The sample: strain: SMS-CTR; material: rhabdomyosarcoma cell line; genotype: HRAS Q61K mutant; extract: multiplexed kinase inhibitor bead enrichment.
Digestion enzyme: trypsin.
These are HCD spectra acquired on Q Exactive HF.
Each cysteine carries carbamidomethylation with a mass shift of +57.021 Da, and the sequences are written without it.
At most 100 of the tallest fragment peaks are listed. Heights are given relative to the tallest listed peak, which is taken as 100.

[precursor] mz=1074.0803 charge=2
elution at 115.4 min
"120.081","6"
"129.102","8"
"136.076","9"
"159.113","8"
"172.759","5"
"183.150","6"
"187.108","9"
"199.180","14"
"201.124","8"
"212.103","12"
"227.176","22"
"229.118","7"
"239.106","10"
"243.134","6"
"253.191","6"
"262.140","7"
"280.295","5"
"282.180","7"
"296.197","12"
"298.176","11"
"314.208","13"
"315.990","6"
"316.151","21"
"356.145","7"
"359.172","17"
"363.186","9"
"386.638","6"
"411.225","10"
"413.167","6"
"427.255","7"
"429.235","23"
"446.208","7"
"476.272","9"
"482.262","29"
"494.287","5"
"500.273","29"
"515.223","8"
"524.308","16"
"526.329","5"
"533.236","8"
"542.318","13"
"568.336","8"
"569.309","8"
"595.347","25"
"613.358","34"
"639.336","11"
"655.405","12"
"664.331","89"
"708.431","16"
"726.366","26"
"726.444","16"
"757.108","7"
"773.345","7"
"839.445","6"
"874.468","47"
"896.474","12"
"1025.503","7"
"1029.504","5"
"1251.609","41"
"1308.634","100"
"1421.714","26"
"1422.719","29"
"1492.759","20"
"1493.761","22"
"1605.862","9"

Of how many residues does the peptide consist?
It contains 20 residues.

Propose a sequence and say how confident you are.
{"IISVELAIGPEEGISYLTDK": "near certain, 99%"}

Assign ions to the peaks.
1308.63 -> y12, 1251.61 -> y11, 1422.72 -> y13 iso1, 726.37 -> y6, 1421.71 -> y13, 429.24 -> ISVE internal, 227.18 -> b2, 1493.76 -> y14 iso1, 316.15 -> SVE internal, 1492.76 -> y14, 726.44 -> b7, 524.31 -> b5-H2O, 708.43 -> b7-H2O, 199.18 -> a2, 314.21 -> b3, 542.32 -> b5, 655.41 -> b6, 896.47 -> y8, 296.20 -> b3-H2O, 639.34 -> y5, 187.11 -> SV internal, 476.27 -> y4, 363.19 -> y3, 136.08 -> imm Y, 129.10 -> y1-H2O, 159.11 -> SV-CO internal, 201.12 -> IS internal, 1025.50 -> y9, 229.12 -> VE internal, 262.14 -> y2, 427.26 -> ELAI internal, 356.15 -> PEE internal, 413.17 -> GPEE internal, 243.13 -> EL internal, 839.45 -> y7

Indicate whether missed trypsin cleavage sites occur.
Zero.

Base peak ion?
Identity of m/z 1308.634: y12 - the last 12 residues (GPEEGISYLTDK), charge 1+.

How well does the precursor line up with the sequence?
Computed m/z 1074.0777, giving +2.4 ppm error.